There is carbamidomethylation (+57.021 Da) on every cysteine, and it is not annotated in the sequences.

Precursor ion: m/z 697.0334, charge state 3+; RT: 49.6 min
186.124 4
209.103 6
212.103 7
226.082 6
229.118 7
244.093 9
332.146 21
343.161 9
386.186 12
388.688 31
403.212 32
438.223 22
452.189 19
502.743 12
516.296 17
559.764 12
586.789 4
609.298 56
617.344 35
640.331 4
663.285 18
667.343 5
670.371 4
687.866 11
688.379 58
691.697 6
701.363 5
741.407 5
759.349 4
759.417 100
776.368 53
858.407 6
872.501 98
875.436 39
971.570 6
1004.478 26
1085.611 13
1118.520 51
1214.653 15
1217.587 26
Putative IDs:
1. HADQPNLVENVLAATIPMR [secure]
Elemental formula: C90H149N27O28S
Precursor mass error: -0.1 ppm
Explained intensity: 95%
Bonds covered: 13 of 18
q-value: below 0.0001
From protein: Kynurenine 3-monooxygenase (BNA4, G0S2M8)
Position in protein: 67-85
Taxon: Chaetomium thermophilum
Precursor neutral mass: 2088.078 Da
Residues whose order the peaks leave open: H1-A2, D3-Q4, P5-N6, P17-R19
Assigned peaks: 759.417: y7; 872.501: y8; 688.379: y6; 609.298: b11++; 776.368: b7; 1118.520: b10; 875.436: b8; 617.344: y5; 403.212: y3; 388.688: b7++; 1004.478: b9; 1217.587: b11; 438.223: b8++; 332.146: b6++; 452.189: b4; 663.285: b6; 516.296: y4; 1214.653: y11; 1085.611: y10; 386.186: y3-NH3; 502.743: b9++; 559.764: b10++; 343.161: VEN internal; 244.093: DQ internal; 212.103: PN internal; 229.118: VE internal; 209.103: b2; 971.570: y9; 858.407: b8-NH3; 741.407: y7-H2O; 667.343: PNLVEN internal; 701.363: b13++; 670.371: y6-H2O

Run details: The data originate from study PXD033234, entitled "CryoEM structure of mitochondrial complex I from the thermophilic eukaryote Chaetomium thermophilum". The sample was taken from Thermochaetoides thermophila. Sample details: material: purified mitochondrial complex I. Digestion enzyme: trypsin. Instrument and fragmentation method: Orbitrap Fusion Lumos, HCD.